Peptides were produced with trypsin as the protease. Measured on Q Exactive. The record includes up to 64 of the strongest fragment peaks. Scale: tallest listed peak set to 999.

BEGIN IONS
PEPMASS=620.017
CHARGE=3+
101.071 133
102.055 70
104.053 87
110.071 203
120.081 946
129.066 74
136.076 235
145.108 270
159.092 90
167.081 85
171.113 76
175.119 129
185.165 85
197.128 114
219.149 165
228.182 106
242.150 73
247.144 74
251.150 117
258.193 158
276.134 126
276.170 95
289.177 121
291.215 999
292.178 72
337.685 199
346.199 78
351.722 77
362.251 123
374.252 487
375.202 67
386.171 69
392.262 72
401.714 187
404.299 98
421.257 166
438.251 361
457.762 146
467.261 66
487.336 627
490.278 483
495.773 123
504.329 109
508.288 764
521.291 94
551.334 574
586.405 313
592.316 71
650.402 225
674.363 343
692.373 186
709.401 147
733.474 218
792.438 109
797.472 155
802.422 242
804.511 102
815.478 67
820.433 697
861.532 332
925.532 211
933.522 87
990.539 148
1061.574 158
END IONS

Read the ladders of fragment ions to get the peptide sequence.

Charge 3+ and m/z 620.017 put the neutral mass of the precursor at 1857.029 Da.

Series: y; read from: C-terminus; start: water plus a proton (19.018):
y1 291.215: +272.197 = K(+144.10)
y2 438.251: +147.036 = M(+15.99)
y3 551.334: +113.083 = L/I
y4 650.402: +99.068 = V
y5 797.472: +147.070 = F
y? 925.532: +128.060 = a gap (could be Q, or A + G, in either order)
Remainder from the last y ion to MH+: 932.50 = a gap of unknown composition

Take a proton (1.007) as the start and read the b series from the N-terminus:
b1 258.193: +257.186 = L/I with the terminal +144.10
b2 421.257: +163.064 = Y
b3 508.288: +87.031 = S
b5 692.373: +184.085 = a gap (could be P + S, in either order)
b6 820.433: +128.060 = Q
b7 933.522: +113.089 = L/I
b8 990.539: +57.017 = G
b9 1061.574: +71.035 = A

The steps fix [iTRAQ4plex]-LYS<gap 184.085>QLGAFVLM[Oxidation]K[iTRAQ4plex], where a mass stands for residues that they leave open. L stands for leucine or isoleucine, which have the same mass.

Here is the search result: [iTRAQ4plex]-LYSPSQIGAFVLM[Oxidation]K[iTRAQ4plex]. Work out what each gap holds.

PS weighs 184.085, for the gap of 184.085.
Peptide mass: 1857.031 Da (calculated).

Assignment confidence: very strong
Explained peaks: y1 291.215; y2 438.251; y3 551.334; y3^2+ 276.170; y4 650.402; y5 797.472; y7 925.532; b1 258.193; b2 421.257; b3 508.288; b5 692.373; b6 820.433; b7 933.522; b8 990.539; b9 1061.574; y2-64 374.252; y3-64 487.336; y4-64 586.405; y5-64 733.474; y6-64 804.511; y7-64 861.532; b3-18 490.278; b5-18 674.363; b6-18 802.422; a6 792.438; int GA 129.066; int IG 171.113; int FV-28 219.149; int QI 242.150; int FV 247.144; int GAF 276.134; int GAFV 375.202; immonium Q 101.071; immonium M 104.053; immonium F 120.081; immonium Y 136.076; whole tag 145.108